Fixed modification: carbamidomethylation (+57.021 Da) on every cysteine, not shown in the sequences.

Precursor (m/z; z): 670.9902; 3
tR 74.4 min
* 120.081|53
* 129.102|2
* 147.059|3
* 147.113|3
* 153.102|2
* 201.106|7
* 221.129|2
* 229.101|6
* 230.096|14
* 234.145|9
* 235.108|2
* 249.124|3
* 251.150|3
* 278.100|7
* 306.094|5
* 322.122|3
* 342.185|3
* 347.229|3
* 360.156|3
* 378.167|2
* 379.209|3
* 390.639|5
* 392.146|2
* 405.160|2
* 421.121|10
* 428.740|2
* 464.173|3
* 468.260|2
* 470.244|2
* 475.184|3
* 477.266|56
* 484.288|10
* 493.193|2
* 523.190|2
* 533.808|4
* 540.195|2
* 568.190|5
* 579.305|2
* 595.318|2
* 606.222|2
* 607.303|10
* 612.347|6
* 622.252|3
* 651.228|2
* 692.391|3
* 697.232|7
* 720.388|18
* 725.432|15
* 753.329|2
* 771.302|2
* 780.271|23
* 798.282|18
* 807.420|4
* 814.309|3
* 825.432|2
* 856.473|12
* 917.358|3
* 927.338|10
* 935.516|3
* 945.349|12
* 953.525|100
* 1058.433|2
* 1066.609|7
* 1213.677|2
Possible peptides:
1. [Carbamyl]-MMDFETFLPMLQHISK (0.99)
Modified residues: carbamylation on the N-terminus
Molecular formula: C90H139N21O25S3
Theoretical neutral mass: 2009.9413 Da
Error: +3.7 ppm
Matched intensity: 89%
Backbone bonds with an ion: 14 of 15
From protein: Myosin light chain 3 (MYL3, P08590)
Organism: Homo sapiens
Order taken from the database: M1-M2
Assigned peaks:
120.081: immonium F
129.102: y1-H2O
147.059: a1
147.113: y1
201.106: int(PM-CO)
221.129: int(TF-CO)
229.101: int(PM)
234.145: y2
249.124: int(TF)
251.150: int(HI)
278.100: a2
306.094: b2
342.185: int(LPM)
347.229: y3
360.156: int(FET-H2O)
378.167: int(FET)
379.209: int(LQH)
392.146: int(DFE)
421.121: b3
428.740: y7++
468.260: y8-H2O++
470.244: int(PMLQ)
477.266: y8++
484.288: y4
493.193: int(DFET)
523.190: int(MDFE)
533.808: y9++
540.195: a4
568.190: b4
595.318: y5-NH3
607.303: int(PMLQH)
612.347: y5
697.232: b5
720.388: int(PMLQHI)
725.432: y6
780.271: b6-H2O
798.282: b6
856.473: y7
917.358: a7
927.338: b7-H2O
935.516: y8-H2O
945.349: b7
953.525: y8
1058.433: b8
1066.609: y9
1213.677: y10

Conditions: The analysed material came from Homo sapiens. Experimental condition: clinical group: histologically normal; time: adult; material: heart; extract: SDS-PAGE gel protein fractionation; method: gel fractionation, LTQ Orbitrap Velos; fraction: 19. The digesting enzyme was trypsin. Peptide fragmentation: HCD.